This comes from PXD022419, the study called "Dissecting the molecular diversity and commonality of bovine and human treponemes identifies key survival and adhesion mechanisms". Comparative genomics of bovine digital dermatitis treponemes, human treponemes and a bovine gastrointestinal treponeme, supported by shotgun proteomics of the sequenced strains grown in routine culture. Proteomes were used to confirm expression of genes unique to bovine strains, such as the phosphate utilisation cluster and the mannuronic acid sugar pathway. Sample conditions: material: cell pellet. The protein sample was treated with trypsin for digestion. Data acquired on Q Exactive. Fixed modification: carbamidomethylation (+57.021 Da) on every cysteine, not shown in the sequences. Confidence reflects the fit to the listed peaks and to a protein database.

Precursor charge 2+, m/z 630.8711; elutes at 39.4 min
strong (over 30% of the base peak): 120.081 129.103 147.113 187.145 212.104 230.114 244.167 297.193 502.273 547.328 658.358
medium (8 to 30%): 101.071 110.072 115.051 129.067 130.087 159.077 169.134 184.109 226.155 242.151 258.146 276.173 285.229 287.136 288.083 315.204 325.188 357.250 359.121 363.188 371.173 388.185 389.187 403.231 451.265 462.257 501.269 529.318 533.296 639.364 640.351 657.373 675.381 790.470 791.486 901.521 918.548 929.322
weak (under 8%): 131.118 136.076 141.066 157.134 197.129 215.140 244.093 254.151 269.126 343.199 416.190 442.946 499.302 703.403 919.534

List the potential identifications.
AGTIQGTFKLPK
Probability correct: 0.99

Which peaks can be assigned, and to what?
129.103 (y1-H2O), 244.167 (y2), 230.114 (b3), 212.104 (b3-H2O), 120.081 (Imm-F), 147.113 (y1), 226.155 (y2-H2O), 130.087 (y1-NH3), 325.188 (b4-H2O), 901.521 (y8-NH3), 129.067 (b2), 101.071 (a2), 357.250 (y3), 918.548 (y8), 287.136 (int QGT), 315.204 (a4), 451.265 (y8-NH3 2+), 269.126 (int QGT-H2O), 343.199 (b4)

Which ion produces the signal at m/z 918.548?
m/z 918.548 is y8: the last 8 residues (QGTFKLPK), charge 1+.

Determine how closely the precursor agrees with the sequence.
The mass error is +3.1 ppm, as the calculated m/z is 630.8692.